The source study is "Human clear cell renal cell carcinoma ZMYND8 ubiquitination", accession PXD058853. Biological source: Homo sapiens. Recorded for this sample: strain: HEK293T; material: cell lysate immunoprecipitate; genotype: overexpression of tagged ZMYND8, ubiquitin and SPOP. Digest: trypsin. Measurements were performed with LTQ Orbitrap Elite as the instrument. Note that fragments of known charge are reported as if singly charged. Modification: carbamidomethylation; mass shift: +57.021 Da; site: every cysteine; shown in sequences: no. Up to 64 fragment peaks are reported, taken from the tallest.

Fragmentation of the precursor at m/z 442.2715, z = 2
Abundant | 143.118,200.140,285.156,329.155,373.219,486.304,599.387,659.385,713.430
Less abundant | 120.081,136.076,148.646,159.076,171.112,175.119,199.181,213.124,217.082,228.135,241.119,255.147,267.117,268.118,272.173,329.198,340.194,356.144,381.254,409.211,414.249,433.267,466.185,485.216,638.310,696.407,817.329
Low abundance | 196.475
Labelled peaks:
143.118,a(2)
171.112,b(2)
175.119,y(1)
200.140,int IN-CO
228.135,int IN
255.147,y(2)-NH3
272.173,y(2)
285.156,b(3)
373.219,y(3)
433.267,precursor-H2O++
486.304,y(4)
599.387,y(5)
696.407,y(6)-NH3
713.430,y(6)
Likeliest peptide: GINIITPR (very high)
Formula: C39H70N12O11
Theoretical neutral mass: 882.5287 Da
Precursor error: -0.3 ppm
Bonds covered: 6 of 7
Taxon: Homo sapiens
Neutral mass: 882.528 Da
Cleavage: one end was not made by the enzyme
Residues the ladder does not order: G1-I2